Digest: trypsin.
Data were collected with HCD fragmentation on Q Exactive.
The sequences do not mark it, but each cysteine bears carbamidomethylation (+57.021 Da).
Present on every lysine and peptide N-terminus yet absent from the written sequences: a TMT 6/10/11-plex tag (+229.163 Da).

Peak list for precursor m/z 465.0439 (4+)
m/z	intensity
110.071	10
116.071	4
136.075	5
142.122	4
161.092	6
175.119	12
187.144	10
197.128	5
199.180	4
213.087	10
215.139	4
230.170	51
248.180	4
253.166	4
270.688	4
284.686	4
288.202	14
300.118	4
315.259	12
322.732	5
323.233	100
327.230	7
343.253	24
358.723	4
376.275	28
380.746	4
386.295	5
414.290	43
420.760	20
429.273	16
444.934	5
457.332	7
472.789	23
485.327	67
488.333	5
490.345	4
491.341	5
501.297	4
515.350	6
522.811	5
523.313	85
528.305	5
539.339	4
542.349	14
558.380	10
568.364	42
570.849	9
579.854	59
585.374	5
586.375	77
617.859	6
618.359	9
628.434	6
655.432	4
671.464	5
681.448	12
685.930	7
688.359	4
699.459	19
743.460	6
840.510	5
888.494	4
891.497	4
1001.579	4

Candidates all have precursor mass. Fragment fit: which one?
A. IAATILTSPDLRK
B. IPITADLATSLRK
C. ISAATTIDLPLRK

Option: A; peptide: IAATILTSPDLRK. Matched b and y fragment ions: 12 for A, 4 for B and 6 for C.

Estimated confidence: high, 99%
Peak labels:
- y1, 376.28
- y3^2, 323.23
- y4^2, 380.75
- y5^2, 429.27
- y6^2, 472.79
- y7^2, 523.31
- y8^2, 579.85
- b1, 343.25
- b2, 414.29
- b3, 485.33
- b4, 586.38
- b5, 699.46
- y2-NH3, 515.35
- y3-NH3, 628.43
- y4-NH3, 743.46
- y5-NH3, 840.51
- y5-NH3^2, 420.76
- y8-H2O^2, 570.85
- b4-H2O, 568.36
- b5-H2O, 681.45
- a1, 315.26
- a2, 386.30
- a3, 457.33
- a4, 558.38
- a5, 671.46
- int. TI-CO, 187.14
- int. TI-H2O, 197.13
- int. PD, 213.09
- int. TI, 215.14
- int. SPD, 300.12
- cleaved tag, 230.17